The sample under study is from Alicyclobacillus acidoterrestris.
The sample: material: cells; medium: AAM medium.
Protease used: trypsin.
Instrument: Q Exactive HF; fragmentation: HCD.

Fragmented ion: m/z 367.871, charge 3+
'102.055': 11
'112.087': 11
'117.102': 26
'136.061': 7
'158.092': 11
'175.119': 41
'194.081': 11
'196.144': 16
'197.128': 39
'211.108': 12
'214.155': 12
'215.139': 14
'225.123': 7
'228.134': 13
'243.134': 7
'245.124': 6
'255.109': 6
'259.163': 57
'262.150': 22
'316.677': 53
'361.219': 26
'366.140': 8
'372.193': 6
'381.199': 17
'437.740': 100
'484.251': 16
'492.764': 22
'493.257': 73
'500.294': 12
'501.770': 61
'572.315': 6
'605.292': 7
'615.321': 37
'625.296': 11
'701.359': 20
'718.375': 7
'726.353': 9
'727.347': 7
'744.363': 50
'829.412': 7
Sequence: VQLEDRVSR
Posterior probability: 99%
PTMs: none | Calculated mass: 1100.5938 Da | Intensity explained: 76% | Order not shown by the fragments: none
Labelled peaks:
102.055 imm. E
112.087 imm. R-NH3
158.092 y1-NH3
175.119 y1
211.108 b2-NH3
215.139 LE-CO internal
225.123 LE-H2O internal
228.134 b2
243.134 LE internal
245.124 y2-NH3
259.163 y4++
262.150 y2
316.677 y5++
361.219 y3
372.193 y6-H2O++
381.199 y6++
437.740 y7++
492.764 y8-H2O++
493.257 y8-NH3++
500.294 y4-NH3
501.770 y8++
615.321 y5-NH3
744.363 y6-NH3